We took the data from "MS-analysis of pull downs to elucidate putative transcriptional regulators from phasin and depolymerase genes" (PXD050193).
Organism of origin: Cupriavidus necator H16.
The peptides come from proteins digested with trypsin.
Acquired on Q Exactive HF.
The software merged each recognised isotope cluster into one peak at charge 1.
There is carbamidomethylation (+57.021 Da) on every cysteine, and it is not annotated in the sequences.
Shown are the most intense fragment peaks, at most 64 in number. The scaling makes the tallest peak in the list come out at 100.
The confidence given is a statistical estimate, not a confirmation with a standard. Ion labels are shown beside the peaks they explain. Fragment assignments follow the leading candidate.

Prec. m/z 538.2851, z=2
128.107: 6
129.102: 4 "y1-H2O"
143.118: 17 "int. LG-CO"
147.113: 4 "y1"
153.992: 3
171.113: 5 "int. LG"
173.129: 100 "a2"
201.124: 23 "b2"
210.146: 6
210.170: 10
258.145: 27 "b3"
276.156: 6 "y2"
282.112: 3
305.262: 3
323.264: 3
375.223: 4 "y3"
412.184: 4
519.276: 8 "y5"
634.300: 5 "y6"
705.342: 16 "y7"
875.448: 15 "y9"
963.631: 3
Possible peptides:
1. SLGIADGSVEK (confidence 0.99)
Modified residues: none; Formula: C45H78N12O18; Calculated mass: 1074.5557 Da; Precursor error: -0.1 ppm; Bonds covered: 8 of 10; Source protein: Trigger factor (tig, Q0KBK5)